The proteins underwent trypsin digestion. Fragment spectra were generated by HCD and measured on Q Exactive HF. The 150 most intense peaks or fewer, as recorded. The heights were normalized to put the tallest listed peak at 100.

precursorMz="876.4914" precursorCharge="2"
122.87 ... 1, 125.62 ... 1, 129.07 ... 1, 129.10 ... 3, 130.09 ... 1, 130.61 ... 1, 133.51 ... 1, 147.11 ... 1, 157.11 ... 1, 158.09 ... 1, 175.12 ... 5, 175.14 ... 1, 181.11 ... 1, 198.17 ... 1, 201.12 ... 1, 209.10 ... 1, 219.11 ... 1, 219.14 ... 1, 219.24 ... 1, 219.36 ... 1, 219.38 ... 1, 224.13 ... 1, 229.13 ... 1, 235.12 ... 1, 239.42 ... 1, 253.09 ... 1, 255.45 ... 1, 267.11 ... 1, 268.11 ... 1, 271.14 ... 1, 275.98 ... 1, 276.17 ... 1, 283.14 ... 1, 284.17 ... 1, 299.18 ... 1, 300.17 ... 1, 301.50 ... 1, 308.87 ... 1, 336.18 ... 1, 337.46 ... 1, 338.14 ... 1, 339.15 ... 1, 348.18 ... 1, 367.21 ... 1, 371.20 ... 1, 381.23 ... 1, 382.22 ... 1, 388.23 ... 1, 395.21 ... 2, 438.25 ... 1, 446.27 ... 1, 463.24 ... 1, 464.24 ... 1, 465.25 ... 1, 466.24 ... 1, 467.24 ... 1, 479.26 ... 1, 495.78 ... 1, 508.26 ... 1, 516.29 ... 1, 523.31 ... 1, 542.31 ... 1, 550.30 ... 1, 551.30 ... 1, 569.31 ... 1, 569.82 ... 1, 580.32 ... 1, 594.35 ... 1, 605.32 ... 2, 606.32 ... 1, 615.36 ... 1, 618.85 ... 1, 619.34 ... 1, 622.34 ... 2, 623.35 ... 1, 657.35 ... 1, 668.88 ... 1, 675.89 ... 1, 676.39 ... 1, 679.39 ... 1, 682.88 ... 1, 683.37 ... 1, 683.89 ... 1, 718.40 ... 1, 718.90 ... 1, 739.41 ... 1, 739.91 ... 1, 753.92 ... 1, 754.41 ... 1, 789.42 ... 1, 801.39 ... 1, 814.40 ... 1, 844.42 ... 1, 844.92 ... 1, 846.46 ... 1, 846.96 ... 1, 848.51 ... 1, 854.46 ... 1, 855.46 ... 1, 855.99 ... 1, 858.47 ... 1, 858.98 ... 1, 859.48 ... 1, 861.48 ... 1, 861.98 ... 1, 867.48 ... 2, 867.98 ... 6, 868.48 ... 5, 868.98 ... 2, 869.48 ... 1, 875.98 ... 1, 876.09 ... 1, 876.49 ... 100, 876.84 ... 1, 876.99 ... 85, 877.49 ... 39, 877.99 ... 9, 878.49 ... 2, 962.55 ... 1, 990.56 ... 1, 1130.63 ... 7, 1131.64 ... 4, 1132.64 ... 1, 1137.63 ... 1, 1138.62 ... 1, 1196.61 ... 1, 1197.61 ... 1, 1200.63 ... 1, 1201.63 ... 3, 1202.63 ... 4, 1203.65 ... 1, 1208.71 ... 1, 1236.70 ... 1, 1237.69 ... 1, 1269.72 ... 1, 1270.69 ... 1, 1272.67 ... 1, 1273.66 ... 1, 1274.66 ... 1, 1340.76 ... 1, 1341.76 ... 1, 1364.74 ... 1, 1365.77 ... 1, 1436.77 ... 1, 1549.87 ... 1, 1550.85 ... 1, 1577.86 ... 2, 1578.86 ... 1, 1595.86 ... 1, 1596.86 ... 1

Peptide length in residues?
Residue count: 17.

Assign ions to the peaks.
175.12 (y1), 388.23 (y4), 516.29 (y5), 615.36 (y6), 438.25 (y8++), 962.55 (y9), 1130.63 (y11), 679.39 (y13++), 395.21 (b4), 466.24 (b5), 622.34 (b6), 990.56 (b10), 495.78 (b10++), 1137.63 (b11), 569.31 (b11++), 1236.70 (b12), 618.85 (b12++), 1364.74 (b13), 682.88 (b13++), 718.40 (b14++), 753.92 (b15++), 1577.86 (b16), 789.42 (b16++), 157.11 (y1-H2O), 158.09 (y1-NH3), 229.13 (y2-NH3), 300.17 (y3-NH3), 371.20 (y4-NH3), 858.47 (y8-NH3), 1269.72 (y12-NH3), 1340.76 (y13-NH3), 739.41 (y14-NH3++), 605.32 (b6-NH3), 367.21 (a4), 594.35 (a6), 1549.87 (a16), 867.48 (parent-H2O++), 867.98 (parent-NH3++), 876.49 (parent++), 181.11 (HA-CO internal), 201.12 (SL internal), 209.10 (HA internal), 271.14 (QAA internal), 467.24 (b5 13C), 606.32 (b6-NH3 13C), 623.35 (b6 13C), 683.37 (b13++ 13C), 718.90 (b14++ 13C), 739.91 (y14-NH3++ 13C), 868.48 (parent-NH3++ 13C), 868.98 (parent-NH3++ 13C2), 869.48 (parent-NH3++ 13C3), 876.99 (parent++ 13C), 877.49 (parent++ 13C2), 877.99 (parent++ 13C3), 1131.64 (y11 13C), 1132.64 (y11 13C2), 1341.76 (y13-NH3 13C), 1578.86 (b16 13C)

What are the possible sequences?
SGLHARPASLFVQAAAR
Match confidence: 99%

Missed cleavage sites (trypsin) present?
No.

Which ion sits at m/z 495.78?
Identity of m/z 495.78: b10++ - the first 10 residues (SGLHARPASL), charge 2+.

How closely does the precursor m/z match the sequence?
The theoretical value, m/z 876.4868, yields a relative error of +5.2 ppm.

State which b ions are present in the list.
b4, b5, b6, b10, b11, b12, b13, b14, b15 and b16.